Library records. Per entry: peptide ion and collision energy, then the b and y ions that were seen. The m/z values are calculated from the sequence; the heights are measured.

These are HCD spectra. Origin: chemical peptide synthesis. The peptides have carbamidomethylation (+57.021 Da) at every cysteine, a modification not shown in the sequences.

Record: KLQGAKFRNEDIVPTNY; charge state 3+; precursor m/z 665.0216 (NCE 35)
182.081|58.0 y1, 242.186|6.0 b2
296.124|37.0 y2, 370.245|8.0 b3
397.172|6.0 y3, 494.225|28.0 y4
498.303|2.0 b5, 522.309|1.0 b9++
586.830|3.0 b10++, 593.293|4.0 y5
626.398|2.0 b6, 644.344|100.0 b11++
700.886|72.0 b12++, 750.420|89.0 b13++
798.946|3.0 b14++, 849.470|5.0 b15++
906.492|3.0 b16++, 1287.680|4.0 b11
1400.765|2.0 b12, 1499.833|2.0 b13

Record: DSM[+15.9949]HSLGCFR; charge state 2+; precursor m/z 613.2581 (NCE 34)
175.119|20.0 y1, 203.066|7.0 b2
322.187|6.0 y2, 350.102|6.0 b3
438.711|53.0 y7++, 482.218|6.0 y3
487.161|7.0 b4, 512.229|10.0 y8++
539.240|43.0 y4, 555.745|10.0 y9++
574.193|7.0 b5, 652.324|45.0 y5
687.277|1.0 b6, 739.356|100.0 y6
744.298|1.0 b7, 876.414|36.0 y7

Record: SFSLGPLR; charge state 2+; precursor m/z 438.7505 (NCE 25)
175.119|3.0 y1, 235.108|42.0 b2
321.700|2.0 y6++, 322.140|16.0 b3
385.256|13.0 y3, 395.235|2.0 y7++
442.277|64.0 y4, 555.361|23.0 y5
642.393|100.0 y6

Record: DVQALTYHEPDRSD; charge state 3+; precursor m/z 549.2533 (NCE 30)
134.045|10.0 y1, 215.103|35.0 b2
343.161|20.0 b3, 377.178|11.2 y3
414.198|7.5 b4, 428.183|26.2 y7++
509.715|21.3 y8++, 560.239|38.7 y9++
589.258|60.0 y5, 616.781|43.8 y10++
652.299|100.0 y11++, 716.329|72.5 y12++
718.300|32.5 y6, 855.359|28.8 y7
1018.422|11.2 y8, 1119.470|11.2 y9
1232.554|3.8 y10

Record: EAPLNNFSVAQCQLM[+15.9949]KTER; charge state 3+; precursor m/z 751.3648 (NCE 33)
175.119|33.3 y1, 201.087|25.0 b2
298.140|4.2 b3, 304.162|4.2 y2
405.209|25.0 y3, 411.224|4.2 b4
533.304|20.8 y4, 541.260|20.8 y8++
605.289|16.7 y9++, 640.808|58.3 y10++
680.340|20.8 y5, 690.342|29.2 y11++
733.858|75.0 y12++, 793.424|16.7 y6
807.392|50.0 y13++, 864.414|37.5 y14++
921.435|100.0 y15++, 977.977|33.3 y16++
1026.504|25.0 y17++, 1081.513|33.3 y8
1209.571|25.0 y9, 1280.609|29.2 y10
1466.709|12.5 y12

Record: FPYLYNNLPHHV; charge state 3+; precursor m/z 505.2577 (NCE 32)
118.086|5.0 y1, 245.128|20.0 b2
255.145|100.0 y2, 392.204|21.0 y3
408.192|13.0 b3, 489.257|89.0 y4
497.249|3.0 y8++, 521.276|20.0 b4
602.341|7.0 y5, 684.339|12.0 b5
716.384|6.0 y6, 798.382|19.0 b6
830.427|8.0 y7, 912.425|14.0 b7
993.490|8.0 y8, 1106.574|3.0 y9